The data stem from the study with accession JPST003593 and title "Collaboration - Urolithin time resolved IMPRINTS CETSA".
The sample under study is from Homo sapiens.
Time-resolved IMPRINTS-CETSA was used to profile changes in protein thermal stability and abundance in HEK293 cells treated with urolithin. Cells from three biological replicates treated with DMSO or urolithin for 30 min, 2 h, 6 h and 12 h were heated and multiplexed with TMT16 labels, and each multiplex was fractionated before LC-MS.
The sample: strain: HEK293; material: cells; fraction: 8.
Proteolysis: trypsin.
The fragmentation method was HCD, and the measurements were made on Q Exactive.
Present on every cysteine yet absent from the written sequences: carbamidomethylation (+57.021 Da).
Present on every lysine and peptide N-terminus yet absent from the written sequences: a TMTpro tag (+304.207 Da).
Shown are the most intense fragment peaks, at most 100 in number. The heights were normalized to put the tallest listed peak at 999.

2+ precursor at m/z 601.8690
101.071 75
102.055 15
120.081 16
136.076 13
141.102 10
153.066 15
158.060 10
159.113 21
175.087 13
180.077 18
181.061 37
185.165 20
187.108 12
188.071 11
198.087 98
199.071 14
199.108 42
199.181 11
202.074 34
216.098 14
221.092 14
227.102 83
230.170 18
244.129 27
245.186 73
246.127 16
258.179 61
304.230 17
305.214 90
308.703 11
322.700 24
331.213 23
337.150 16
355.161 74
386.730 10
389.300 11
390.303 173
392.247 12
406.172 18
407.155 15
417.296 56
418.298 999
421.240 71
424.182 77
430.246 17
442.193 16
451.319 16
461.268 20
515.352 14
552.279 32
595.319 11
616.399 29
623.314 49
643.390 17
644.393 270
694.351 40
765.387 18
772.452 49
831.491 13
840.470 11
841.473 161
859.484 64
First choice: IPEQSVLL (firm)
Error: -0.7 ppm
Share of listed intensity explained: 72%
Bond coverage: 6 of 7
Protein: Aspartate aminotransferase, mitochondrial (GOT2, P00505)
Species: Homo sapiens
Precursor neutral mass: 1201.723 Da
Cleavage: one end was not made by the enzyme
Fragment ions:
245.186	y2
418.298	b1
515.352	b2
644.393	b3
772.452	b4
859.484	b5
841.473	b5-H2O
390.303	a1
616.399	a3
831.491	a5
159.113	int(SV-CO)
187.108	int(SV)
198.087	int(QS-H2O)
199.108	int(PE-CO)
216.098	int(QS)
227.102	int(PE)
337.150	int(PEQ-H2O)
355.161	int(PEQ)
442.193	int(PEQS)
101.071	immonium Q
102.055	immonium E
305.214	cleaved tag